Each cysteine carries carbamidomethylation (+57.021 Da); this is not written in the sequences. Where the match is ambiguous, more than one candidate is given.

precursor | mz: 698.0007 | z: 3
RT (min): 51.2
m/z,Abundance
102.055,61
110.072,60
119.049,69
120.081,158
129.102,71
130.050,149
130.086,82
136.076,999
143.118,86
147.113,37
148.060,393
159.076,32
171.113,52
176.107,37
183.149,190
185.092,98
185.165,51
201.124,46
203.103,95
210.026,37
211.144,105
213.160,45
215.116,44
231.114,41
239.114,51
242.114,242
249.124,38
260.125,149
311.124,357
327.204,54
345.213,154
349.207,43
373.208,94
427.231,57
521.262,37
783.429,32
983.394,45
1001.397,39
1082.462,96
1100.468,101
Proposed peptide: TTGIVMDSGDGVTHTVPIYE
Posterior probability: 0.90
Error: -1.3 ppm
Share of listed intensity explained: 78%
Bonds covered: 6 of 19
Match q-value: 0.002
Observed mass: 2090.980 Da
Termini: one end was not made by the enzyme
Stretches of unproven order: V5-V16, P17-I18
Fragment assignments: y1 (148.060), y2 (311.124), y4 (521.262), b2 (203.103), b3 (260.125), b4 (373.208), y1-H2O (130.050), b2-H2O (185.092), b3-H2O (242.114), a4 (345.213), int. GI-CO (143.118), int. TG (159.076), int. GI (171.113), int. PI-CO (183.149), int. IV-CO (185.165), int. VT (201.124), int. PI (211.144), int. IV (213.160), int. VM (231.114), int. TH (239.114), imm(E) (102.055), imm(H) (110.072), imm(Y) (136.076)

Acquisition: The analysed material came from Mus musculus. Digestion: trypsin. The instrument in this experiment was Q Exactive HF.